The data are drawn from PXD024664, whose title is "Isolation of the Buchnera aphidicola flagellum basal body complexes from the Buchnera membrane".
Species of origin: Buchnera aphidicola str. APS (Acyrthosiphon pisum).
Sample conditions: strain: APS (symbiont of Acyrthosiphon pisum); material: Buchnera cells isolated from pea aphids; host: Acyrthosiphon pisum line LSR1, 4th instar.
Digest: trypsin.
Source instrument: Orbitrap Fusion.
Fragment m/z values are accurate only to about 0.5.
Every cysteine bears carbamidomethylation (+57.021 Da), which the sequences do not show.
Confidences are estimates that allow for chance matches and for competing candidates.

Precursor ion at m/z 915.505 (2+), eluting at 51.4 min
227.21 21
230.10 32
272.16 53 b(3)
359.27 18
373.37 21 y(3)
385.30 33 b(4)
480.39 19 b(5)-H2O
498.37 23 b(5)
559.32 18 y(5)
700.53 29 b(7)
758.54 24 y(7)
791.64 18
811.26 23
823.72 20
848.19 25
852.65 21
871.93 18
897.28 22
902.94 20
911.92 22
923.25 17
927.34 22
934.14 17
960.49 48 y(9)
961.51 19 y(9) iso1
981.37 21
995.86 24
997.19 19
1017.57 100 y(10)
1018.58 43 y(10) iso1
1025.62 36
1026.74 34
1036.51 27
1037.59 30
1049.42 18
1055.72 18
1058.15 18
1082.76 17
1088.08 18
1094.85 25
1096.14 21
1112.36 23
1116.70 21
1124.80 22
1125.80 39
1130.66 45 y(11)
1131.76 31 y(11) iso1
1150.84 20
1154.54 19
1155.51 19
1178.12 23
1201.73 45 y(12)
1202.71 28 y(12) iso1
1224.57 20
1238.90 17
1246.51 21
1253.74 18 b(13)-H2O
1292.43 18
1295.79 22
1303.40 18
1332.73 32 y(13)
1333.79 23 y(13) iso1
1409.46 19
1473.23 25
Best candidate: SALLLMAIGSDQAGEILK
Probability correct: 0.99
Modifications: none
Chemical formula: C80H140N20O26S
Calculated mass: 1828.9968 Da
Cleavages seen: 10 of 17
Order not shown by the fragments: S1-L3, S10-D11, Q12-A13, G14-E15, I16-K18